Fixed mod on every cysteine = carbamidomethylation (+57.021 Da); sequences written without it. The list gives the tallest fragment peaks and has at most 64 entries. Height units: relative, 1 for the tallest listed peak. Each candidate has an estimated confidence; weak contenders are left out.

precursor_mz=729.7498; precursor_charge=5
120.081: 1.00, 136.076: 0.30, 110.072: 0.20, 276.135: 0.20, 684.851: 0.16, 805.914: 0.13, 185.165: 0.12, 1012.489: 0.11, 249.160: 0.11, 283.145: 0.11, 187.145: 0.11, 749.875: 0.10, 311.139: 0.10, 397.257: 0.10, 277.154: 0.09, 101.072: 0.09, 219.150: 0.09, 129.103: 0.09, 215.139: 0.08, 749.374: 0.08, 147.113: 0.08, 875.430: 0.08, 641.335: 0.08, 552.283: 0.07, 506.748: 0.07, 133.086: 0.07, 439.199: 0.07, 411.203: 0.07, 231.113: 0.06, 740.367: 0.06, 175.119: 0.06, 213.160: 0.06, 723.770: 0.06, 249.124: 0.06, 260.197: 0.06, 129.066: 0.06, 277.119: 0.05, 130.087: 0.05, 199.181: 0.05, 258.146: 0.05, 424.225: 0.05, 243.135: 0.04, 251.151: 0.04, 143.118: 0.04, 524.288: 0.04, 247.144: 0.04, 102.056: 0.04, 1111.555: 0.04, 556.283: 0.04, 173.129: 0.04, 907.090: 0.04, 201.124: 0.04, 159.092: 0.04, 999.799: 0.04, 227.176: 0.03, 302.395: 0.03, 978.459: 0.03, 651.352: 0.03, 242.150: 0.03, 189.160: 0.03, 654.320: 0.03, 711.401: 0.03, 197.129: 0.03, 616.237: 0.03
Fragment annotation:
ion	m/z
y1	147.11
y2	260.20
y3	397.26
y7	875.43
y8	1012.49
y8 2+	506.75
y9	1111.56
y9 2+	556.28
y12 2+	684.85
y13 2+	749.37
y14 2+	805.91
b2	129.07
b3	276.14
b4	439.20
b5	552.28
b6	651.35
y1-H2O	129.10
y1-NH3	130.09
y13-H2O 2+	740.37
a2	101.07
a4	411.20
a5	524.29
int. LV-CO	185.17
int. LL-CO	199.18
int. LV	213.16
int. LE-CO	215.14
int. VF-CO	219.15
int. LL	227.18
int. LE	243.14
int. VF	247.14
int. FE-CO	249.12
int. YL-CO	249.16
int. HI	251.15
int. SGL	258.15
int. FE	277.12
int. YL	277.15
int. FY-CO	283.15
int. FY	311.14
int. FYL	424.23
immonium E	102.06
immonium H	110.07
immonium F	120.08
immonium Y	136.08
y13 2+ iso1	749.88
Candidate sequences:
  GAFYLVFEYM(ox)DHDLM(ox)GLLESGLVHFSEDHIK (confidence 0.99)
Molecular formula: C167H242N38O50S2
Error: +3.4 ppm
From protein: Cyclin-dependent kinase 12 (CDK12, Q9NYV4)
Protein's organism: Homo sapiens
Precursor neutral mass: 3643.713 Da
Order not fixed by the main ion series: G1-A2, F7-L17, S20-L22, F25-D28

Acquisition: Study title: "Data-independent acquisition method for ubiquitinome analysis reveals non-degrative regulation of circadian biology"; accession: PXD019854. The sample was taken from Homo sapiens. Recorded for this sample: strain: U2OS; material: cells; treatment: MG132 (proteasome inhibitor); dose: 10 µM; time: 4 h; medium: DMEM with 10% fetal bovine serum; extract: diGly (K-ε-GG) antibody enrichment; fraction: pool P2. enzyme=trypsin. The fragmentation method was HCD, and the measurements were made on Q Exactive.